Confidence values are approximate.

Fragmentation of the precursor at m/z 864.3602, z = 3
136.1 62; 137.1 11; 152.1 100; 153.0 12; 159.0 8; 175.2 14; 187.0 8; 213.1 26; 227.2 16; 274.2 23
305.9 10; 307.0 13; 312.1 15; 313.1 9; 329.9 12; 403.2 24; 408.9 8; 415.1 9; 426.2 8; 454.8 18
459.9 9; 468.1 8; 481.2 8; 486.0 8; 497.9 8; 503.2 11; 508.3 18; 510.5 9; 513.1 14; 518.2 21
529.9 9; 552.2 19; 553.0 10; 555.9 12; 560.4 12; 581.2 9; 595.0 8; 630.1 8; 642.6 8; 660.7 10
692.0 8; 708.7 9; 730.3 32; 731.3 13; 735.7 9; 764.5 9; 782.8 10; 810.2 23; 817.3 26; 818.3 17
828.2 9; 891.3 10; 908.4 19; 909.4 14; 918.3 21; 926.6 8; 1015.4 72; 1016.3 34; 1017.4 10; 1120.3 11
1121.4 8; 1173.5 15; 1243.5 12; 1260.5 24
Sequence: SRS[Phospho]LSNS[Phospho]NPDISGTPTSPDDEVR
Chance of being right: 0.35
Could also be: SRSLS[Phospho]NS[Phospho]NPDISGTPTSPDDEVR, probability 0.20; S[Phospho]RSLSNS[Phospho]NPDISGTPTSPDDEVR, probability 0.20; SRS[Phospho]LS[Phospho]NSNPDISGTPTSPDDEVR, probability 0.10; something unlisted, probability 0.15
Protein's organism: Mus musculus | Neutral mass: 2590.059 Da
Peaks accounted for for the first candidate: 1015.4 y(9)+ | 1016.3 y(9)+ M+1 | 730.3 y(6)+ | 817.3 y(7)+ | 403.2 y(3)+ | 1260.5 y(12)+ | 274.2 y(2)+ | 518.2 y(4)+ | 918.3 y(8)+ | 552.2 b(9)++ | 908.4 b(8)-H3PO4+ | 454.8 b(8)-H3PO4++ | 508.3 y(9)++ | 818.3 y(7)+ M+1 | 1173.5 y(11)+ | 175.2 y(1)+ | 909.4 b(8)-H3PO4+ M+1 | 731.3 y(6)+ M+1 | 1243.5 y(12)-NH3+ or y(22)-H2O++ | 503.2 b(9)-H3PO4++ | 1120.3 b(10)-H3PO4+ | 660.7 b(12)-H3PO4++ | 828.2 b(15)-H2O++ | 459.9 y(8)++ | 1121.4 b(10)-H3PO4+ M+1 | 426.2 b(4)-H3PO4+

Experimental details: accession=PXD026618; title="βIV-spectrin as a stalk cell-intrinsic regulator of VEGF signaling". Origin (species): Mus musculus. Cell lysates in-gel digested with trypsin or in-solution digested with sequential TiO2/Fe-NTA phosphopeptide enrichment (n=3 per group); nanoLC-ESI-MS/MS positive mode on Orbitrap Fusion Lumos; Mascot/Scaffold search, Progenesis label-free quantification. Sample details: material: endothelial cells; extract: phosphopeptide enrichment, TiO2. The measurements were made on Orbitrap Fusion Lumos. Low-resolution MS/MS; allow 0.5 m/z on fragment masses.